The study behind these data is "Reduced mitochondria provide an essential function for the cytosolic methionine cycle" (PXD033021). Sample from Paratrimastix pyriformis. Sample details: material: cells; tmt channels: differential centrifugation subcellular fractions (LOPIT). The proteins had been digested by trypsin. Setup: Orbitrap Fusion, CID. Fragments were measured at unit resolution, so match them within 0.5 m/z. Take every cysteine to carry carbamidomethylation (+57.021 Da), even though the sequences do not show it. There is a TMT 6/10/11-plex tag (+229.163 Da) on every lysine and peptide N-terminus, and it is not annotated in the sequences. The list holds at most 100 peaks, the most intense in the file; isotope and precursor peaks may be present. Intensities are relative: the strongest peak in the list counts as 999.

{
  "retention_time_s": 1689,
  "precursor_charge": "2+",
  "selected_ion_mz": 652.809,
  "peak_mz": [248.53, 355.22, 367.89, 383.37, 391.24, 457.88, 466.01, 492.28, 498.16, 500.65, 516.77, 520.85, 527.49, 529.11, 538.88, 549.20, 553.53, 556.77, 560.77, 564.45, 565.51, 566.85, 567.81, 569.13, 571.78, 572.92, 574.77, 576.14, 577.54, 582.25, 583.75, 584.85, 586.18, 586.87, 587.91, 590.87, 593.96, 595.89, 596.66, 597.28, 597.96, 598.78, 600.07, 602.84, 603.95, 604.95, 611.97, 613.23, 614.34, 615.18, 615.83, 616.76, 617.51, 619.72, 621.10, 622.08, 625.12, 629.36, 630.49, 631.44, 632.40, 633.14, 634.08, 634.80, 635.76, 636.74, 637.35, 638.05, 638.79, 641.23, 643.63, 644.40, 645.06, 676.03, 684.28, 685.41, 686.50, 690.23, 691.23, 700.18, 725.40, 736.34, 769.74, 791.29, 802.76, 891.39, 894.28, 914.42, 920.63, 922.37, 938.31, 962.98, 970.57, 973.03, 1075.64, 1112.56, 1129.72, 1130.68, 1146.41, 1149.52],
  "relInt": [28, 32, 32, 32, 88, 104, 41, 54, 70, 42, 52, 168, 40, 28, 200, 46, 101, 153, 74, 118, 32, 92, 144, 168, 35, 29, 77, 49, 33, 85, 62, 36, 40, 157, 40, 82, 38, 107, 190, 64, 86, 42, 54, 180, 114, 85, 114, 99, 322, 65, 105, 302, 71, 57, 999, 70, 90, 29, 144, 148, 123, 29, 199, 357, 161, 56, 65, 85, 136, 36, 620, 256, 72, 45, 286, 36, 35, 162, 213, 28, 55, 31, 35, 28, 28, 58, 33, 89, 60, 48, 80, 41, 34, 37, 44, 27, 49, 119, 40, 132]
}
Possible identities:
  HMADTESER (high)
Modified residues: only the fixed ones | Chemical formula: C49[13C]4H86N15[15N]O20S | Intensity explained: 25% | Bond coverage: 5 of 8 | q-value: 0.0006 | From protein: Actin-binding protein F (PAPYR_115, A0ABQ8UXR4) | Protein positions: 2192-2200 | Species: Paratrimastix pyriformis | Order taken from the database: T5-E6, S7-R9
Peak labels: 391.24: y(3), 621.10: y(5), 736.34: y(6), 938.31: y(8), 498.16: b(2), 569.13: b(3), 684.28: b(4), 914.42: b(6), 643.63: p-H2O++, 622.08: y(5) isotope, 685.41: b(4) isotope